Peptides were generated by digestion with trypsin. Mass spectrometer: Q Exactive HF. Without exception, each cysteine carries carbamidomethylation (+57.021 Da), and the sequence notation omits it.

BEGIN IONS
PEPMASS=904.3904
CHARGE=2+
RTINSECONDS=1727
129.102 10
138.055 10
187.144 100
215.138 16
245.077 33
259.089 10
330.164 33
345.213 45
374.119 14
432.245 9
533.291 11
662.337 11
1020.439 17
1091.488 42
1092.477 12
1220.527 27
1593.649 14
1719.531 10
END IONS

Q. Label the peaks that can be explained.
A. y1-H2O at 129.102; a2 at 187.144; b2 at 215.138; internal-DE at 245.077; b3 at 330.164; y3 at 345.213; internal-DEE at 374.119; y4 at 432.245; y5 at 533.291; y6 at 662.337; y9 at 1020.439; y10 at 1091.488; y11 at 1220.527; y14 at 1593.649

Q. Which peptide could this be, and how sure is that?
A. {"TLDEEEADNEETSPTK": "99%"}

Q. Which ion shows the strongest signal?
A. m/z 187.144 is due to a2, that is, the first 2 residues (TL), charge 1+, minus CO.

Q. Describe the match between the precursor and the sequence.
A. The m/z should be 904.3894 in theory, so the error is +1.1 ppm.

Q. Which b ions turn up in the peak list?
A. b2 and b3.